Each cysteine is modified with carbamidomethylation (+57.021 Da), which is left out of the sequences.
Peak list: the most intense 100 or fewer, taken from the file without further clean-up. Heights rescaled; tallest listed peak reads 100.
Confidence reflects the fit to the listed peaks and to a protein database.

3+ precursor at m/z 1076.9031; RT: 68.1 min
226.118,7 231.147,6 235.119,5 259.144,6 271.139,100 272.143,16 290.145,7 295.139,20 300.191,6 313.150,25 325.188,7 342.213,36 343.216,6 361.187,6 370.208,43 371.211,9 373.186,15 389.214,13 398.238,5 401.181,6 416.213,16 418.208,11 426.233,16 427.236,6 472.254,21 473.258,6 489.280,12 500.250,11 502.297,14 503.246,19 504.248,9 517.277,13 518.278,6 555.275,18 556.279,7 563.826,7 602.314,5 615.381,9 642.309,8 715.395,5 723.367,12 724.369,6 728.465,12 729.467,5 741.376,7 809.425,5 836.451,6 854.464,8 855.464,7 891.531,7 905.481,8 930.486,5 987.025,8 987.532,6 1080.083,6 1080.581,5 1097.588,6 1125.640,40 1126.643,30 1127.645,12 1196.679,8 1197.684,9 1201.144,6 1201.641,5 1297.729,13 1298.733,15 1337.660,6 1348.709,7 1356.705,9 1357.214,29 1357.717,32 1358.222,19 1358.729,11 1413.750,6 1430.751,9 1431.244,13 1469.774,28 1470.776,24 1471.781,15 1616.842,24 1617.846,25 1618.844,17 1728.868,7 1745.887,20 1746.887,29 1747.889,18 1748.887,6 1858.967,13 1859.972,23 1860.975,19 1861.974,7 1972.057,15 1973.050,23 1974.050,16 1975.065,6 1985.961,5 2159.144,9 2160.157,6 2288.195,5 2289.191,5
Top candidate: GVNVFPSQIESVLLEFGDTAPHYLLIVDR - secure
Theoretical neutral mass: 3227.6867 Da
Error: +0.2 ppm
Matched intensity: 68%
Protein: Phenylacetate-coenzyme A ligase (Cthe_0615, A3DD21)
Protein positions: 335-363
Explained peaks:
271.139 b3
370.208 b4
1125.640 y9
342.213 a4
1126.643 y9 isotope
1746.887 y15 isotope
1469.774 y13
313.150 int(PSQ)
1617.846 y14 isotope
1616.842 y14
1470.776 y13 isotope
1973.050 y17 isotope
1859.972 y16 isotope
1745.887 y15
295.139 int(PSQ-H2O)
1860.975 y16 2nd isotope
1747.889 y15 2nd isotope
555.275 int(PSQIE)
1618.844 y14 2nd isotope
426.233 int(PSQI)
272.143 b3 isotope
1974.050 y17 2nd isotope
1298.733 y11 isotope
1972.057 y17
1471.781 y13 2nd isotope
502.297 y4
1297.729 y11
517.277 b5
1858.967 y16
389.214 y3
1127.645 y9 2nd isotope
489.280 a5
728.465 y6
500.250 b5-NH3
615.381 y5
1197.684 y10 isotope
1356.705 y24++
371.211 b4 isotope
1196.679 y10
642.309 int(PSQIES)
891.531 y7
290.145 y2
1861.974 y16 3rd isotope
556.279 int(PSQIE) isotope
1728.868 y15-NH3
343.216 a4 isotope
1975.065 y17 3rd isotope
361.187 int(NVF)
1748.887 y15 3rd isotope
427.236 int(PSQI) isotope
300.191 int(SVL)
518.278 b5 isotope
235.119 int(PH)
729.467 y6 isotope

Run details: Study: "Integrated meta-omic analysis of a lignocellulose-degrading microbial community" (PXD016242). Digestion of the proteins employed trypsin. Which instrument and fragmentation? Q Exactive and HCD.